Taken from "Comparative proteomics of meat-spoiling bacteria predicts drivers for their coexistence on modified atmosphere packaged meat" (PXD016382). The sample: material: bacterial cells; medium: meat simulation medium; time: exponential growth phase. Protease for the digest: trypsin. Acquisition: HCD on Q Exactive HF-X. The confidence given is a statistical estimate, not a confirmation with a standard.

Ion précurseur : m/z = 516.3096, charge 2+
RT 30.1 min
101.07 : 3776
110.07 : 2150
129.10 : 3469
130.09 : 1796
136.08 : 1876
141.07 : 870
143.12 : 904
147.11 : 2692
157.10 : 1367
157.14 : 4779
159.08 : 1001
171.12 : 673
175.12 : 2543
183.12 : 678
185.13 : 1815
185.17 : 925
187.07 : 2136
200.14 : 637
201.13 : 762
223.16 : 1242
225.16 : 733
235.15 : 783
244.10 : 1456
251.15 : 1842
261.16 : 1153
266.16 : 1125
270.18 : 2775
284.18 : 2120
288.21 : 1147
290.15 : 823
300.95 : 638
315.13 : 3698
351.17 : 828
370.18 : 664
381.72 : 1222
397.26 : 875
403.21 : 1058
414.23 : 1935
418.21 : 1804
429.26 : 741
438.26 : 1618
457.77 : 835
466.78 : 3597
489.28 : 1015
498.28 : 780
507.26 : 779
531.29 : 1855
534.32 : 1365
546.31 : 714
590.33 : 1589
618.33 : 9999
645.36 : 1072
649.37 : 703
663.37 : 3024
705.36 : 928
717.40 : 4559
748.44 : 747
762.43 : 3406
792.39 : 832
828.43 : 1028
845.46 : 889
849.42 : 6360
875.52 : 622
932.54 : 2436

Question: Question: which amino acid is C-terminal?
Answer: Lysine, i.e. K.

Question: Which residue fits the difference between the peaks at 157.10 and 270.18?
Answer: Gap 113.08: leucine or isoleucine (L/I), residue mass 113.08.

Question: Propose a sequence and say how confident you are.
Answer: VGLVEHLHK
ID confidence: 99%
Not ruled out: n/a

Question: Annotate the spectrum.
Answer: [(466.78, "y(8)++"), (129.10, "a(2)+"), (762.43, "y(6)+"), (663.37, "y(5)+"), (270.18, "b(3)+"), (147.11, "y(1)+"), (932.54, "y(8)+"), (110.07, "immonium H"), (284.18, "y(2)+"), (130.09, "y(1)-NH3+"), (438.26, "y(7)++"), (157.10, "b(2)+"), (534.32, "y(4)+"), (381.72, "y(6)++"), (266.16, "y(2)-H2O+"), (645.36, "y(5)-H2O+"), (397.26, "y(3)+"), (457.77, "y(8)-H2O++"), (748.44, "b(7)+"), (429.26, "y(7)-H2O++"), (875.52, "y(7)+")]

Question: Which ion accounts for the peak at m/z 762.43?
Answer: At m/z 762.43 the ion is y(6)+, which denotes the last 6 residues (VEHLHK), charge 1+.

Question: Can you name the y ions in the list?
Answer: y1, y2, y3, y4, y5, y6, y7 and y8.

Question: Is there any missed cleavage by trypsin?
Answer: None were missed.

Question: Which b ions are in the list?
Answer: b2, b3 and b7.